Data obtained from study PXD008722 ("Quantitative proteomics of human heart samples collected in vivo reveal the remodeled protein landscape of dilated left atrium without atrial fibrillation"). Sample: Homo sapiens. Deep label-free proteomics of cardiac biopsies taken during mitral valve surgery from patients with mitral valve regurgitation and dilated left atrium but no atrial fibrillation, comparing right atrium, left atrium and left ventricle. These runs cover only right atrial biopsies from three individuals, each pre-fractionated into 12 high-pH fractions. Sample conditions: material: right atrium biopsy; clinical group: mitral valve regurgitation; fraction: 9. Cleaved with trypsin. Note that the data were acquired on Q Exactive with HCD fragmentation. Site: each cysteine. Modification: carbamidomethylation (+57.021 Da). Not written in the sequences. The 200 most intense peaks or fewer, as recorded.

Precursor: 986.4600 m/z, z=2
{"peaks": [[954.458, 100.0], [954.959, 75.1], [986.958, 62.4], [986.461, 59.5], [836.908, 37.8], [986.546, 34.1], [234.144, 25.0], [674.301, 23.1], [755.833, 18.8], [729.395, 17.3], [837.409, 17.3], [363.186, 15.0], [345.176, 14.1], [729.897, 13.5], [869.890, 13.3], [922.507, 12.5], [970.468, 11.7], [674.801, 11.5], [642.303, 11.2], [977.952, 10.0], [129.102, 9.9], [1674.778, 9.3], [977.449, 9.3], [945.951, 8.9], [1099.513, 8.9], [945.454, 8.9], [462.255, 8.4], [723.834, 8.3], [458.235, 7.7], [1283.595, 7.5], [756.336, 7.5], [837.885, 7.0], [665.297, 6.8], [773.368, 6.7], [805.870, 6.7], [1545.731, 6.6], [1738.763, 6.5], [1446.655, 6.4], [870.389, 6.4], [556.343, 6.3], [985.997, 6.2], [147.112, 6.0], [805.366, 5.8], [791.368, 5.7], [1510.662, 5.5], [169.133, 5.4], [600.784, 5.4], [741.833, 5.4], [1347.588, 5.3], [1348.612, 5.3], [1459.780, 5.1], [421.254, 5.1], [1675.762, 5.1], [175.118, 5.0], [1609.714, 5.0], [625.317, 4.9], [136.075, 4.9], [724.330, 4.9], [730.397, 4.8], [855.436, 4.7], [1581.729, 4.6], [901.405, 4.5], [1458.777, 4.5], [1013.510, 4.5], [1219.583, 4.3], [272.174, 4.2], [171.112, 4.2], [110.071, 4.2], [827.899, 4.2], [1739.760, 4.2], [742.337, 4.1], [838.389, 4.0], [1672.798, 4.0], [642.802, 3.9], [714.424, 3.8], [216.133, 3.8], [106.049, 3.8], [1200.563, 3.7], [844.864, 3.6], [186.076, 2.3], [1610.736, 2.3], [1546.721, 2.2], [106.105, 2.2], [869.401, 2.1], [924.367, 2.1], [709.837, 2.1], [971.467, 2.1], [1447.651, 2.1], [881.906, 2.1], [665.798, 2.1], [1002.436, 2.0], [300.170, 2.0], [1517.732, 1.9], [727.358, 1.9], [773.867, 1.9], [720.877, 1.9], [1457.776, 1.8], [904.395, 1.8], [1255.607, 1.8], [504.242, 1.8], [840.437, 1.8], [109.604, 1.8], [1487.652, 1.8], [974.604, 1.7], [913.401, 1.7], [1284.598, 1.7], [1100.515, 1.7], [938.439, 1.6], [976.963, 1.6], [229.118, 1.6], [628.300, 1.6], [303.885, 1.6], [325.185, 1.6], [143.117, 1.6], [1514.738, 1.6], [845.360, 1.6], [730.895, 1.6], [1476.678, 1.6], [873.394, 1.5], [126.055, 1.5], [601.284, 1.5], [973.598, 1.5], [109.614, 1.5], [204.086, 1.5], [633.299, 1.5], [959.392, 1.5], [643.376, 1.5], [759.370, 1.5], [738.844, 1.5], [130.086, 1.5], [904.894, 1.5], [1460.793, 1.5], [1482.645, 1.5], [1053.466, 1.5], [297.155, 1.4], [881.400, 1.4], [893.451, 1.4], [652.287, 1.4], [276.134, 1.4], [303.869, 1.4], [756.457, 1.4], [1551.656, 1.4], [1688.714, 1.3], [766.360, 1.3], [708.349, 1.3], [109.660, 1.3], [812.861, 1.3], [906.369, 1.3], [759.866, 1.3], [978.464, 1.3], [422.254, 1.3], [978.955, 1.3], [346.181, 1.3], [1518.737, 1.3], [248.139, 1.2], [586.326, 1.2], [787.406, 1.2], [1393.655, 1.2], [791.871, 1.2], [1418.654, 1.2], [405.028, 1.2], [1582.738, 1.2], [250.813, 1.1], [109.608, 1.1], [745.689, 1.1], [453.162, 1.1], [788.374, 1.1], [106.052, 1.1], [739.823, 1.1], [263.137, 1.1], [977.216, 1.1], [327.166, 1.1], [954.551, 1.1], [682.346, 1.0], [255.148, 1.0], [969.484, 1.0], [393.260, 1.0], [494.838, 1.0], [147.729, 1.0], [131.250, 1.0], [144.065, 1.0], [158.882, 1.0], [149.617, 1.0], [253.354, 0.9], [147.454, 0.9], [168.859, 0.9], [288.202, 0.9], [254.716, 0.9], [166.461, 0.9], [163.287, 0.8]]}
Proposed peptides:
#1 AVIHYRDDETM(+15.99)YVESK (99%)
PTMs: oxidation on M11
Molecular formula: C85H130N22O30S
Calculated mass: 1970.9044 Da
Precursor mass error: +0.5 ppm
Organism: Homo sapiens
Fragment annotation: 954.458 = prec-CH4SO 2+ | 954.959 = prec-CH4SO 2+ 13C | 986.958 = prec 2+ 13C | 986.461 = prec 2+ | 234.144 = y2 | 674.301 = b11 2+ | 755.833 = b12 2+ | 363.186 = y3 | 345.176 = y3-H2O | 869.890 = b14 2+ | 970.468 = b8 | 674.801 = b11 2+ 13C | 977.952 = prec-H2O 2+ 13C | 129.102 = y1-H2O | 1674.778 = b14-CH4SO | 977.449 = prec-H2O 2+ | 1099.513 = b9 | 462.255 = y4 | 1283.595 = b11-CH4SO | 756.336 = b12 2+ 13C | 665.297 = b11-H2O 2+ | 805.870 = b13 2+ 13C | 1545.731 = b13-CH4SO | 1738.763 = b14 | 1446.655 = b12-CH4SO | 870.389 = b14 2+ 13C | 147.112 = y1 | 805.366 = b13 2+ | 1510.662 = b12 | 600.784 = b10 2+ | 1347.588 = b11 | 421.254 = b4 | 1609.714 = b13 | 625.317 = y5 | 136.075 = Imm-Y | 855.436 = b7 | 1581.729 = a13 | 901.405 = y14 2+ | 171.112 = b2 | 110.071 = Imm-H | 1739.760 = b14 13C | 216.133 = y2-H2O | 1200.563 = b10 | 844.864 = y13 2+ | 1546.721 = b13-CH4SO 13C | 869.401 = y14-CH4SO 2+ | 971.467 = b8 13C | 1447.651 = b12-CH4SO 13C | 665.798 = b11-H2O 2+ 13C | 1002.436 = y8 | 904.395 = b15-H2O 2+ | 1487.652 = y12-CH4SO | 913.401 = b15 2+ | 1284.598 = b11-CH4SO 13C | 1100.515 = b9 13C | 938.439 = y8-CH4SO | 143.117 = a2 | 845.360 = y13 2+ 13C | 873.394 = y7 | 601.284 = b10 2+ 13C | 130.086 = y1-NH3 | 904.894 = b15-H2O 2+ 13C | 1053.466 = y9-CH4SO | 1551.656 = y12 | 1688.714 = y13 | 708.349 = y6-CH4SO | 812.861 = y13-CH4SO 2+ | 422.254 = b4 13C | 346.181 = y3-H2O 13C | 1582.738 = a13 13C | 393.260 = a4